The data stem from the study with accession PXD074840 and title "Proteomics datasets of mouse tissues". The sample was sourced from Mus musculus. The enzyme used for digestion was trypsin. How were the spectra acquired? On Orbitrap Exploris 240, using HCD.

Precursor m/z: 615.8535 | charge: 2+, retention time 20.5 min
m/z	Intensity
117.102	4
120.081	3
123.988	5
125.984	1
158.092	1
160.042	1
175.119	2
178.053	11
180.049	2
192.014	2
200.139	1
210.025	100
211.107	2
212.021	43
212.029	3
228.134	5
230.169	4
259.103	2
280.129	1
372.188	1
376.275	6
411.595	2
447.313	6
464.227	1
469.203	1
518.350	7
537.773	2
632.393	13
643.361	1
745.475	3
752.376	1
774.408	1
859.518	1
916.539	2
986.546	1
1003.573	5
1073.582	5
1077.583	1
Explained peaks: 200.139 (a2) | 211.107 (b2-17) | 228.134 (b2) | 230.169 (cleaved tag) | 259.103 (internal SGN) | 372.188 (b4) | 376.275 (y1) | 447.313 (y2) | 469.203 (b5-17) | 518.350 (y3) | 632.393 (y4) | 745.475 (y5) | 859.518 (y6) | 916.539 (y7) | 986.546 (y8-17) | 1003.573 (y8)
Candidates, best first:
1) VQSGNINAAK[+229.1629] (very strong, 99%)
Modifications: a TMT 6/10/11-plex tag on K10; Elemental formula: C49[13C]4H92N15[15N]O17; Calculated mass: 1229.6931 Da; Precursor mass error: -0.5 ppm; Share of listed intensity explained: 24%; Bond coverage: 8 of 9; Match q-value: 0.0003; Neutral mass: 1229.692 Da; Order not fixed by the main ion series: V1-Q2